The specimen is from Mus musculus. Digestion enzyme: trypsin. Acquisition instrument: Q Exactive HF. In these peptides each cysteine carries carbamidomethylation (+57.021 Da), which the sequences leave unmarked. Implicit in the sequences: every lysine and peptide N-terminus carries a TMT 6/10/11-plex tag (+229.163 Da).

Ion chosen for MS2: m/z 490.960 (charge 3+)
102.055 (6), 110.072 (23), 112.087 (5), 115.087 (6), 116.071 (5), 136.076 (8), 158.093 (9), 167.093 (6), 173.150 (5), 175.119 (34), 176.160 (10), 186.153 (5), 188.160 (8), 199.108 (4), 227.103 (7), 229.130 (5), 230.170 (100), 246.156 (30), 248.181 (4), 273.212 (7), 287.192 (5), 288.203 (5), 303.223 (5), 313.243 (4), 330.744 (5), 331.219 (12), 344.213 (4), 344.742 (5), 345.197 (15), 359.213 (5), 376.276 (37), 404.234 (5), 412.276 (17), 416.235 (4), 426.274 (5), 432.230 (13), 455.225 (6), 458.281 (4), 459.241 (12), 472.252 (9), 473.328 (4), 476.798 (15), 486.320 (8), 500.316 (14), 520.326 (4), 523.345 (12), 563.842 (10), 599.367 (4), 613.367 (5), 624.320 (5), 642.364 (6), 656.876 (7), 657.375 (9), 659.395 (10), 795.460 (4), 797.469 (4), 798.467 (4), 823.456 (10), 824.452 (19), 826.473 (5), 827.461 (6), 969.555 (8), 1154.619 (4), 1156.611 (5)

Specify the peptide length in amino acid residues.
9 amino acid residues.

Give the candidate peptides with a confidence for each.
DSPLKPEAR
Match confidence: good, 90%

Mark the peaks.
230.170 = whole tag, 175.119 = y1, 246.156 = y2, 345.197 = b1, 500.316 = b5²⁺, 432.230 = b2, 563.842 = y8²⁺, 158.093 = y1-NH3, 472.252 = y4, 102.055 = imm E, 455.225 = y4-NH3, 642.364 = b4, 229.130 = y2-NH3, 112.087 = imm R-NH3, 613.367 = b7²⁺, 404.234 = a2, 520.326 = y7²⁺

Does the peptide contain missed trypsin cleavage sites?
No, none.

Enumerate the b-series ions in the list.
b1, b2, b4, b5 and b7.